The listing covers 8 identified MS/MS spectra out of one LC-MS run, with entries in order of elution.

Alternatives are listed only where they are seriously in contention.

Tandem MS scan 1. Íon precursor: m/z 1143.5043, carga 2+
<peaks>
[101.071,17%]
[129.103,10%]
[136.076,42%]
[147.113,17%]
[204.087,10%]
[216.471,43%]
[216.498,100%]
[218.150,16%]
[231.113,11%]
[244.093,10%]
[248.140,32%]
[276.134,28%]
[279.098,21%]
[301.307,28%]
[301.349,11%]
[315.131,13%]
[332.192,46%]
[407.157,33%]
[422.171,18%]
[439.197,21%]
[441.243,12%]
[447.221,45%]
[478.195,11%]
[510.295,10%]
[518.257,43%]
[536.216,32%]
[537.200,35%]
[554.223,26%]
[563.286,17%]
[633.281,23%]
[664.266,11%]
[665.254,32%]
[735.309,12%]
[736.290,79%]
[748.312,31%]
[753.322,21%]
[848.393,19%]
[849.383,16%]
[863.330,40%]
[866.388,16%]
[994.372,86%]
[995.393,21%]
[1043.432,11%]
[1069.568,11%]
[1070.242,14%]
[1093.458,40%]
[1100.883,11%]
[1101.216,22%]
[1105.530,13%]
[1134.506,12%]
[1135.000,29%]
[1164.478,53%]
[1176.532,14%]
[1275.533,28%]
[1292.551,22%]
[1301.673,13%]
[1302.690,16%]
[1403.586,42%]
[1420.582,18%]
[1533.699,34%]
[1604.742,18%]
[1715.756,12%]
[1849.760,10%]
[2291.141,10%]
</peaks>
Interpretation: QFYDQALQQAVMDDDAN[Deamidated]NAK (fairly confident)
Fragment assignments:
101.071: a1
129.103: y1-18
136.076: imm Y
147.113: y1
218.150: y2
244.093: int. DQ
248.140: a2
276.134: b2
279.098: int. YD
315.131: int. DQA
332.192: y3
407.157: int. YDQ
422.171: b3-17
439.197: b3
441.243: int. QALQ
447.221: y4
478.195: int. YDQA
518.257: y5
536.216: b4-18
537.200: b4-17
554.223: b4
633.281: y6
664.266: b5-18
665.254: b5-17
735.309: b6-18
736.290: b6-17
748.312: y7
753.322: b6
848.393: b7-18
849.383: b7-17
863.330: y8
866.388: b7
994.372: y9
1093.458: y10
1134.506: precursor-18^2
1135.000: precursor-17^2
1164.478: y11
1176.532: b10-17
1275.533: y12-17
1292.551: y12
1403.586: y13-17
1420.582: y13
1533.699: y14
1604.742: y15
1715.756: y16-17

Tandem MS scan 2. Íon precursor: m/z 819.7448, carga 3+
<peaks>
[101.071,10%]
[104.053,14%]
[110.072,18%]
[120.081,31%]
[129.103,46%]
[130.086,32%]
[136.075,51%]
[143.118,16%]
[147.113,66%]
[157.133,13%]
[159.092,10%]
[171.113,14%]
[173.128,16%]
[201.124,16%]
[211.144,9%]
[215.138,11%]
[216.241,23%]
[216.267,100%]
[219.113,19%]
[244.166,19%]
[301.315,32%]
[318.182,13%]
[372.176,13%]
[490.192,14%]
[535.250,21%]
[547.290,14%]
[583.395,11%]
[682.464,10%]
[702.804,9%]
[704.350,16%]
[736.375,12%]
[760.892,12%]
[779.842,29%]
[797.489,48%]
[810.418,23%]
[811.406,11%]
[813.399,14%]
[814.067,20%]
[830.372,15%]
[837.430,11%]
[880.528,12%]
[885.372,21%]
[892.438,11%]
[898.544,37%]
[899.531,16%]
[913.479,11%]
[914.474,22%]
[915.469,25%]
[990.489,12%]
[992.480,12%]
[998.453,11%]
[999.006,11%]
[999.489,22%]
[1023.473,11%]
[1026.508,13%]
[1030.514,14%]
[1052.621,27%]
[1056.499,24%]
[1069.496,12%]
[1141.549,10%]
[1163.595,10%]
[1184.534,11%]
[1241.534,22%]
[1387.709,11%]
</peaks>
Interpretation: LRLTVVDTPGYGDAINCRDCFK at M+1 (confident)
Fragment assignments:
120.081: imm F
129.103: y1-18
130.086: y1-17
136.075: imm Y
147.113: y1
173.128: int. TV-28
201.124: int. TV
215.138: int. LT
490.192: int. PGYGD
535.250: y9^2
583.395: b5
682.464: b6
702.804: y12^2
779.842: y14^2
797.489: b7
813.399: precursor-18^3
830.372: y15^2
880.528: b8-18
885.372: y7
898.544: b8
998.453: y8
1030.514: b19^2
1052.621: b10
1069.496: y9
1184.534: y10
1241.534: y11
1387.709: b13

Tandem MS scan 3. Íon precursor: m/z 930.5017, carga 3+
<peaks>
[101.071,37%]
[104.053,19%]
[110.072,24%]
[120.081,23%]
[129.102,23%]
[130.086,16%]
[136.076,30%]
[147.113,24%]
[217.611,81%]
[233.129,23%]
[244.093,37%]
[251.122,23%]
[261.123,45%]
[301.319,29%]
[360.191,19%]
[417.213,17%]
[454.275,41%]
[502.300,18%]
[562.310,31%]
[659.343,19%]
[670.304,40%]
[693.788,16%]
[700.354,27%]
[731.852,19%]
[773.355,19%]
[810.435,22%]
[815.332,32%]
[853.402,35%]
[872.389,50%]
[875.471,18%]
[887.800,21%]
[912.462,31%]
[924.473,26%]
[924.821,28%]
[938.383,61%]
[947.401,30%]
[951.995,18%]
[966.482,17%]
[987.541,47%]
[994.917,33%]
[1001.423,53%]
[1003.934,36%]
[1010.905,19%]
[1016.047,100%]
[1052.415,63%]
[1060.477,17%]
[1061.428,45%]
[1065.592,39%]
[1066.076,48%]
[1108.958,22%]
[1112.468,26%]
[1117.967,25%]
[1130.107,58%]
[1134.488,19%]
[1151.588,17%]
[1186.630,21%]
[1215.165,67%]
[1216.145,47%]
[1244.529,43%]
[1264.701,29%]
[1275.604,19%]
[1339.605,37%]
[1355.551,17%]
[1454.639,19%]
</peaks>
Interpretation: YPVGIEVGPQPHGVLRADILDQMRK at M+1 (fairly confident)
Fragment assignments:
101.071: imm Q
104.053: imm M
110.072: imm H
129.102: y1-18
130.086: y1-17
136.076: imm Y
147.113: y1
233.129: a2
261.123: b2
360.191: b3
417.213: b4
562.310: y4
659.343: b6
987.541: y17^2
1016.047: y18^2
1065.592: y19^2
1130.107: y20^2
1186.630: y21^2
1215.165: y22^2
1264.701: y23^2

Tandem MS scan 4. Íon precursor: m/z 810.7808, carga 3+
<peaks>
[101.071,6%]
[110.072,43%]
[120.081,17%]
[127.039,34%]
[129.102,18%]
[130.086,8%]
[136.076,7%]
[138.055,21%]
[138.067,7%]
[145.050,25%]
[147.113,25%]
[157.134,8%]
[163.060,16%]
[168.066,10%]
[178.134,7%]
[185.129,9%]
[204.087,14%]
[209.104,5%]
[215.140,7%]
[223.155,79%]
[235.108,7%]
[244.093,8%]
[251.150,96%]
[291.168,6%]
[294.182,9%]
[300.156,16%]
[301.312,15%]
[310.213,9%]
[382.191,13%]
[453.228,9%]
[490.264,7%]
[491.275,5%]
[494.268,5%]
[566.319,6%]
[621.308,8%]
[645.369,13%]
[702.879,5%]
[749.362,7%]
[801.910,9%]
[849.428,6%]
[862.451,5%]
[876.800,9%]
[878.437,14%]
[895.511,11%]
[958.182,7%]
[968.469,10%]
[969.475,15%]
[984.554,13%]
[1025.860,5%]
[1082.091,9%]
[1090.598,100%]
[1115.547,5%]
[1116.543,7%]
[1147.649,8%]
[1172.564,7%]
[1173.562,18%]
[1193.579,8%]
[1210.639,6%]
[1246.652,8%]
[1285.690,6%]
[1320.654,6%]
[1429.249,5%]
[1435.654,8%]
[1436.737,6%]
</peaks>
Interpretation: HLPDLAARGTLPLNVIQMSQQK (fairly confident)
Fragment assignments:
101.071: imm Q
110.072: imm H
129.102: y1-18
130.086: y1-17
147.113: y1
157.134: int. LA-28
185.129: int. LA
215.140: int. TL
223.155: a2
251.150: b2
300.156: int. DLA
490.264: y4
621.308: y5
749.362: y6
862.451: y7
984.554: y18^2
1082.091: y20-17^2
1090.598: y20^2
1285.690: y11

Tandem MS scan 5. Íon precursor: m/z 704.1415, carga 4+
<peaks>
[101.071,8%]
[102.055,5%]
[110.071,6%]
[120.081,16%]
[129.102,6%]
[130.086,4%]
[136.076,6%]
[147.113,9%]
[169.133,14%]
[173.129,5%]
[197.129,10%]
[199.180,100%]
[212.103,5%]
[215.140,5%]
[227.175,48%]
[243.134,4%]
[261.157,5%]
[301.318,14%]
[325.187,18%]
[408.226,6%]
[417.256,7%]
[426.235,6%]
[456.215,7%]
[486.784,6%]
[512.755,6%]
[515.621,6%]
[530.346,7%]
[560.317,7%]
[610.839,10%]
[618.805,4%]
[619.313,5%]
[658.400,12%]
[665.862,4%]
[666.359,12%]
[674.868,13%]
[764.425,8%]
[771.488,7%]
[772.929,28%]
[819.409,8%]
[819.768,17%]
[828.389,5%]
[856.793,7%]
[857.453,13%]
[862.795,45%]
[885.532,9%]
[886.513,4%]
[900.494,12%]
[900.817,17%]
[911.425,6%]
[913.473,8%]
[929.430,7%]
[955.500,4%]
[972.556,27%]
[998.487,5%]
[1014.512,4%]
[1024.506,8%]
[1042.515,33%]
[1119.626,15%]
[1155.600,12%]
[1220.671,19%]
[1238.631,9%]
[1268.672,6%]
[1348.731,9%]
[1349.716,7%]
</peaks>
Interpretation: LLEGEENRITIPVQTFSNLQIRGGK at M+1 (confident)
Fragment assignments:
101.071: imm Q
102.055: imm E
120.081: imm F
129.102: y1-18
130.086: y1-17
147.113: y1
169.133: int. PV-28
197.129: int. PV
199.180: a2
215.140: int. IT
227.175: b2
243.134: int. LE
261.157: y3
325.187: int. PVQ
417.256: y4
426.235: int. PVQT
486.784: y9^2
515.621: y14^3
530.346: y5
560.317: y10^2
610.839: y11^2
658.400: y6
665.862: y12-18^2
666.359: y12-17^2
674.868: y12^2
764.425: y14-17^2
771.488: y7
772.929: y14^2
819.768: y22^3
862.795: y23^3
885.532: y8
900.494: y24^3
955.500: b17-18^2
972.556: y9
1119.626: y10
1155.600: b10
1220.671: y11
1268.672: b11
1348.731: y12

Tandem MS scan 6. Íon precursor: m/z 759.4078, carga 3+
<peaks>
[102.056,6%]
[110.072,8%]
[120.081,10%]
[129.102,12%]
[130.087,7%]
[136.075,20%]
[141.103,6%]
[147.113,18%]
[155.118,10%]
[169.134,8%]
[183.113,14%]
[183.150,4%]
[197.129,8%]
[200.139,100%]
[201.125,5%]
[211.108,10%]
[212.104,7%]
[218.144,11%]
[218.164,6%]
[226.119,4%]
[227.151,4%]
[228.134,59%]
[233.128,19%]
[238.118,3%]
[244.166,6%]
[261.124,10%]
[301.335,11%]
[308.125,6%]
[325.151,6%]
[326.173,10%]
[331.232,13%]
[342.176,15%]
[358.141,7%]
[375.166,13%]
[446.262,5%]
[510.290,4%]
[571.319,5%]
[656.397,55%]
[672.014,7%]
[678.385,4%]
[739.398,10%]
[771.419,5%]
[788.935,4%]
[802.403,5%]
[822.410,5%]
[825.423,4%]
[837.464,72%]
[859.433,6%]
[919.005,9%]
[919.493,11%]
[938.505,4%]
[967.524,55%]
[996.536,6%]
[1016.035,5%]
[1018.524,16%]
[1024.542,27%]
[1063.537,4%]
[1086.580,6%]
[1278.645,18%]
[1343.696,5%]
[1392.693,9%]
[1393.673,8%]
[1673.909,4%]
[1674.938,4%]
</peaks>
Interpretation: NINPYPVPRDLPQDPLDLAK at M+1 (confident)
Fragment assignments:
129.102: y1-18
130.087: y1-17
136.075: imm Y
147.113: y1
169.134: int. PV-28
197.129: int. PV
200.139: a2
201.125: y2-17
211.108: b2-17
212.104: int. NP
226.119: int. PQ
228.134: b2
233.128: int. PY-28
261.124: int. PY
325.151: b3-17
326.173: int. DLP
331.232: y3
342.176: b3
375.166: int. NPY
446.262: y4
510.290: int. PLDLA
656.397: y6
739.398: y13^2
771.419: y7
788.935: y14^2
837.464: y15^2
919.005: y16^2
967.524: y17^2
996.536: y9
1016.035: y18-17^2
1024.542: y18^2
1673.909: y15

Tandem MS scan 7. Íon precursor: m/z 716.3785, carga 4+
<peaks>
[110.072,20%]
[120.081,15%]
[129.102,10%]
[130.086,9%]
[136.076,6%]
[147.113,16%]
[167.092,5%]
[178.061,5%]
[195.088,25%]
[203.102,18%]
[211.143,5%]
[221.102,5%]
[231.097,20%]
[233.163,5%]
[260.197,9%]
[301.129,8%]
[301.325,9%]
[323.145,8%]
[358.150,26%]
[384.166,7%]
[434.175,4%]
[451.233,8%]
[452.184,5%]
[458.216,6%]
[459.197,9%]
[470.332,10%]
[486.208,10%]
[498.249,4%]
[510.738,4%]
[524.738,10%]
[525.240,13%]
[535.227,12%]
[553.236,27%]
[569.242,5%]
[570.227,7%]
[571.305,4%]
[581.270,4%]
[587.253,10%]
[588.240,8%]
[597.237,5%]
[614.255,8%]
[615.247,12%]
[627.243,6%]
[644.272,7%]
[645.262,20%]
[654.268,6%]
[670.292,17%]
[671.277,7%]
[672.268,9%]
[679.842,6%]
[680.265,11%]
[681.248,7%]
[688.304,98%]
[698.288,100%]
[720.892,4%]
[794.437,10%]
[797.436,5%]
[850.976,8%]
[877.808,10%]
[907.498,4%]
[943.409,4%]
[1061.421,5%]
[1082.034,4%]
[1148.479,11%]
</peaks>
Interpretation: TELEDHSVHLLFSANRWEQVPLIK at M+1 (fairly confident)
Fragment assignments:
110.072: imm H
120.081: imm F
129.102: y1-18
130.086: y1-17
147.113: y1
203.102: a2
231.097: b2
260.197: y2
470.332: y4
524.738: b9^2
525.240: b9^2 13C
720.892: y12^2
794.437: y13^2
850.976: y14^2
877.808: y22^3

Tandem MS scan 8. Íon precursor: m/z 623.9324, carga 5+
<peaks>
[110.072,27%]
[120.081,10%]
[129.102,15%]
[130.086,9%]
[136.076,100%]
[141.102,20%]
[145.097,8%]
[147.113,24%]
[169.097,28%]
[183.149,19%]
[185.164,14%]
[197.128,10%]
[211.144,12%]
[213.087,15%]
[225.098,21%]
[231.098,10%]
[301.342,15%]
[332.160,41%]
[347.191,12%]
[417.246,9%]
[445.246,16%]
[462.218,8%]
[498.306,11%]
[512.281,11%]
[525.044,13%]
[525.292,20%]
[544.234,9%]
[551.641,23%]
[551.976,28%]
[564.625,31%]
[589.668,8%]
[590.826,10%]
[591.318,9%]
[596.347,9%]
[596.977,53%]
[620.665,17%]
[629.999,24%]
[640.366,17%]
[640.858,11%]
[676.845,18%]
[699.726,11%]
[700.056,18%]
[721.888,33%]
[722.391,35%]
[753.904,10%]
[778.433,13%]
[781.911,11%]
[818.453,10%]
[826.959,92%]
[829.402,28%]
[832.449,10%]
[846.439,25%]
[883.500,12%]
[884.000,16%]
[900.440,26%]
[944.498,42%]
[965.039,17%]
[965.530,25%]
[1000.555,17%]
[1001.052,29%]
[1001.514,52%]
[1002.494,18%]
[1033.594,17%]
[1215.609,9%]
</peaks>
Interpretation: SHFDGIRALAFHPIEPVLITASEDHTLK at M+1 (fairly confident)
Fragment assignments:
110.072: imm H
120.081: imm F
129.102: y1-18
130.086: y1-17
147.113: y1
225.098: b2
498.306: y4
564.625: b15^3
596.977: b16^3
629.999: b17^3
676.845: b12^2
781.911: b14^2
829.402: y7
846.439: b15^2
900.440: y8
944.498: b17^2
1215.609: b11

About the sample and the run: The sample comes from Mus musculus. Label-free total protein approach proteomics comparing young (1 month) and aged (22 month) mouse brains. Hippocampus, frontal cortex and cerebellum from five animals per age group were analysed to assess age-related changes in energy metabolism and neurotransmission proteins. Recorded for this sample: strain: C57BL/10J; extract: SDS lysate, MED FASP LysC and trypsin digest. Protease: trypsin. Instrument used: Q Exactive HF. Fragmentation used: HCD.